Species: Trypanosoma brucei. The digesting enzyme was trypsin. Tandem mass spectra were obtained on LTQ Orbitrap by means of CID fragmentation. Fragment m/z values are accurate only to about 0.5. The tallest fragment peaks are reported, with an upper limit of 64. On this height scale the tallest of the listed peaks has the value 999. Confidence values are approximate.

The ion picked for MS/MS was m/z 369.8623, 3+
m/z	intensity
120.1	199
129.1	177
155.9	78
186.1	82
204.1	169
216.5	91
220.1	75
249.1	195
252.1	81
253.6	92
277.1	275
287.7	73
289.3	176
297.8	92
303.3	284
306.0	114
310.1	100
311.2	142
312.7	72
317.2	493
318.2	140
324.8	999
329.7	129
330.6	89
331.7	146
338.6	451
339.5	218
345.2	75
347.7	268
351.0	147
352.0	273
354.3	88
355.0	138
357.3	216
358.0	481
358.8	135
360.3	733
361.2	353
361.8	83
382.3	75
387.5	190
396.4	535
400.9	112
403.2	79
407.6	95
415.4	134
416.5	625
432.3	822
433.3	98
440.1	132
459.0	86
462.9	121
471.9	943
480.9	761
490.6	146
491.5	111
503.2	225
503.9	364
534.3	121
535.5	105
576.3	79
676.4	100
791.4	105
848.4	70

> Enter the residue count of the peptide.
10 amino acid residues.

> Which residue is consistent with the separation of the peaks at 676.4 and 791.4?
The observed gap, 115.0, agrees with the residue mass of aspartate (D), 115.0.

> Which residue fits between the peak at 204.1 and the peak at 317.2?
Here the gap is 113.1, a match for leucine or isoleucine (L/I) with its residue mass of 113.1.

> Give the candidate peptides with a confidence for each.
FEKEAADIGK, 99%

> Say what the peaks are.
204.1 = y_2, 317.2 = y_3, 432.3 = y_4, 503.2 = y_5, 252.1 = y_5++, 287.7 = y_6++, 416.5 = y_8++, 480.9 = y_9++, 277.1 = b_2, 534.3 = b_4, 303.3 = b_5++, 676.4 = b_6, 338.6 = b_6++, 791.4 = b_7, 396.4 = b_7++, 129.1 = y_1-H2O, 329.7 = b_6-H2O++, 249.1 = a_2, 120.1 = immonium F, 433.3 = y_4 13C

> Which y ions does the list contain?
y2, y3, y4, y5, y6, y8 and y9.

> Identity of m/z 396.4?
The ion b_7++ gives the peak at m/z 396.4; it corresponds to the first 7 residues (FEKEAAD), charge 2+.

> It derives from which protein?
Elongation factor 1-alpha 1 (TEF1, P86934), residues 42 to 51.

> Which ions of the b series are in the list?
b2, b4, b5, b6 and b7.